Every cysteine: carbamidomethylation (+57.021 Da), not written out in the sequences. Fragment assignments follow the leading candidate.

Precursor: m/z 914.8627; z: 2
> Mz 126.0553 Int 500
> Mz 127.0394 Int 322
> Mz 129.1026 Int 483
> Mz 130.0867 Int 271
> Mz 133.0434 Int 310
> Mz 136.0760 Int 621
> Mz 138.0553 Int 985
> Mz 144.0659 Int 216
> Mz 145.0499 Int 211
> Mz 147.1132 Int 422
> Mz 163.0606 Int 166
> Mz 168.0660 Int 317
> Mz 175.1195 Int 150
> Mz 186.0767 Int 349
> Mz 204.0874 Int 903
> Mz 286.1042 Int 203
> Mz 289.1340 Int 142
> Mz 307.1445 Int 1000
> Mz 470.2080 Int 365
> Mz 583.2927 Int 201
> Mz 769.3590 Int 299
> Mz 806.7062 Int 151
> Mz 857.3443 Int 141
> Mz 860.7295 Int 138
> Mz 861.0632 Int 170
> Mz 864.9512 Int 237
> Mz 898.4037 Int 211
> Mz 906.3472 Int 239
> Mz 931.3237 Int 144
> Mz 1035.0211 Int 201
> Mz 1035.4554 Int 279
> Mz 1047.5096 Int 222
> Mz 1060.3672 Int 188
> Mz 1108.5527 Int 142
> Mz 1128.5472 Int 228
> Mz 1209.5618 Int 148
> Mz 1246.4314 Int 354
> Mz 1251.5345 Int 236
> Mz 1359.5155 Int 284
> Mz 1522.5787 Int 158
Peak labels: 147.1132 [y1 +K] | 307.1445 [y2 +C] | 470.2080 [y3 +Y] | 583.2927 [y4 +L] | 769.3590 [y6 +GE] | 898.4037 [y7 +E] | 1035.4554 [y8 +H] | 1251.5345 [y10 +SE] | 857.3443 [y14^2] | 931.3237 [b8] | 1060.3672 [b9 +E] | 1246.4314 [b11 +GE] | 1359.5155 [b12 +L] | 1522.5787 [b13 +Y] | 129.1026 [y1-H2O] | 130.0867 [y1-NH3] | 289.1340 [y2-H2O] | 286.1042 [b3-H2O] | 906.3472 [parent-NH3^2] | 133.0434 [C(cam) immonium] | 136.0760 [Y immonium]
Peptide candidates:
1) DSTNCSEHEGELYCK [near certain, 99%]
PTMs: only the fixed ones
Intensity explained: 53%
Cleavages seen: 9 of 14
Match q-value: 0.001
Precursor neutral mass: 1827.711 Da

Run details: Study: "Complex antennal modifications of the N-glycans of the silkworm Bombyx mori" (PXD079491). Source organism: Bombyx mori. Recorded for this sample: extract: HILIC glycopeptide enrichment, trypsin in-solution digest. The digest was prepared with trypsin. Recorded with HCD fragmentation (instrument: Q Exactive HF).